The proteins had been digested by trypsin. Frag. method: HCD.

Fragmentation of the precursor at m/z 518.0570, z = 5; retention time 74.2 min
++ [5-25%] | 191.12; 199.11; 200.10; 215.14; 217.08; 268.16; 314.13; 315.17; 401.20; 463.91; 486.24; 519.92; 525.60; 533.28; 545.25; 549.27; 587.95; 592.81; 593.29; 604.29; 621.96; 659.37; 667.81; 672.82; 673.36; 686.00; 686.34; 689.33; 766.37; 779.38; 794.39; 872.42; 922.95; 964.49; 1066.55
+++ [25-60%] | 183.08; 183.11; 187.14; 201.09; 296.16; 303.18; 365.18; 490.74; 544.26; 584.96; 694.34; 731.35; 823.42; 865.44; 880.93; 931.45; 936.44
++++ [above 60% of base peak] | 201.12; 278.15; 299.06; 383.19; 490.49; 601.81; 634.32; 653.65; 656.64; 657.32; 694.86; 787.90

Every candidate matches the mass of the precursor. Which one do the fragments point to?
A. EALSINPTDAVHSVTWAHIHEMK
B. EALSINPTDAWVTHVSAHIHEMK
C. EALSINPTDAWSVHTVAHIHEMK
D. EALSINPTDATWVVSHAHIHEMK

Choose C, EALSINPTDAWSVHTVAHIHEMK.

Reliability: highly likely
What each peak is: 278.15 y2 | 544.26 y4 | 794.39 y6 | 865.44 y7 | 964.49 y8 | 533.28 y9(2+) | 601.81 y10(2+) | 694.86 y12(2+) | 787.90 y13(2+) | 525.60 y13(3+) | 823.42 y14(2+) | 549.27 y14(3+) | 880.93 y15(2+) | 931.45 y16(2+) | 653.65 y17(3+) | 201.09 b2 | 401.20 b4 | 592.81 y10-H2O(2+) | 593.29 y10-NH3(2+) | 686.34 y12-NH3(2+) | 779.38 y13-NH3(2+) | 872.42 y15-NH3(2+) | 922.95 y16-NH3(2+) | 183.08 b2-H2O | 296.16 b3-H2O | 383.19 b4-H2O | 183.11 int(LS-H2O) | 199.11 int(PT) | 201.12 int(LS) | 217.08 int(TD) | 314.13 int(PTD) | 315.17 int(SIN)